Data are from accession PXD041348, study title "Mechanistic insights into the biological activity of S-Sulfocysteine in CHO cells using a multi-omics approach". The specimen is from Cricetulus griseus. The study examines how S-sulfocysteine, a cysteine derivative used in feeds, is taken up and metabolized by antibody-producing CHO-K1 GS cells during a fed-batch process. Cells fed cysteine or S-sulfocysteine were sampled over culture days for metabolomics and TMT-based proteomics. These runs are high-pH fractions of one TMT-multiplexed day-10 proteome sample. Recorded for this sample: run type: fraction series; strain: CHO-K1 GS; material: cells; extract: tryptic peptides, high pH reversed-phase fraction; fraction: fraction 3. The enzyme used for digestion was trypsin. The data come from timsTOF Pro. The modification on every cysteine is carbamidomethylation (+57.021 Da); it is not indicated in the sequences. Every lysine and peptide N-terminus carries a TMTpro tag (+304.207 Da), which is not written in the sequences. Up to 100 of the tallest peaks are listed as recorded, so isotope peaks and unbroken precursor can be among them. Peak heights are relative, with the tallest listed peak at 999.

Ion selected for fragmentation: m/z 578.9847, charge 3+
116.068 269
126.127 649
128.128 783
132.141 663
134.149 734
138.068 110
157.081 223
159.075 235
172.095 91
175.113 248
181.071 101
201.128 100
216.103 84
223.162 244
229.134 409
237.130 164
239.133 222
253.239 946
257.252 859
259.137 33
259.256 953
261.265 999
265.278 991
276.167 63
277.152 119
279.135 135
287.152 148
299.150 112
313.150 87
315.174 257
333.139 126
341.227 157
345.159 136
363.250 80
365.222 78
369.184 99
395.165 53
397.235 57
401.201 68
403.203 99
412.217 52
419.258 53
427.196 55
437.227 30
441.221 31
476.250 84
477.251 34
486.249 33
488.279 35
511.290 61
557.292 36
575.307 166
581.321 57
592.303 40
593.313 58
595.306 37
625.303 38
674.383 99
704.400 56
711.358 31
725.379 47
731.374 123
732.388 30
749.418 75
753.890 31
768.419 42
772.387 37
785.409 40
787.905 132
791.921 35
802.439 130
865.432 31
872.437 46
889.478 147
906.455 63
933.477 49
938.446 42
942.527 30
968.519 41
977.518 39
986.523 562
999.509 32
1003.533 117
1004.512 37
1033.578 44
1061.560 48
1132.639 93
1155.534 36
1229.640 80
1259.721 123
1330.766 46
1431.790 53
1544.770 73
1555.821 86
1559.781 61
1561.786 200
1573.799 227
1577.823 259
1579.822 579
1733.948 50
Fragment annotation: 276.167 [y2 +TR]; 476.250 [y4 +AE]; 575.307 [y5 +V]; 674.383 [y6 +V]; 802.439 [y7 +Q]; 889.478 [y8 +S]; 986.523 [y9 +P]; 1229.640 [y11 +SR]; 419.258 [b1 +N]; 593.313 [b3 +SS]; 749.418 [b4 +R]; 1061.560 [b7 +PSQ]; 1259.721 [b9 +VV]; 1330.766 [b10 +A]; 259.137 [y2-NH3]; 785.409 [y7-NH3]; 872.437 [y8-NH3]; 968.519 [y9-H2O]; 488.279 [b2-H2O]; 732.388 [b4-NH3]; 126.127 [reporter ion]; 128.128 [reporter ion]; 132.141 [reporter ion]; 134.149 [reporter ion]; 477.251 [y4 isotope]
ID: NSSRPSQVVAETR (very likely)
Chemical formula: C65[13C]7H124N22[15N]2O25 | Mass error: -1.3 ppm | Matched intensity: 28% | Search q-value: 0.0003 | Precursor neutral mass: 1733.932 Da | Order not fixed by the main ion series: T12-R13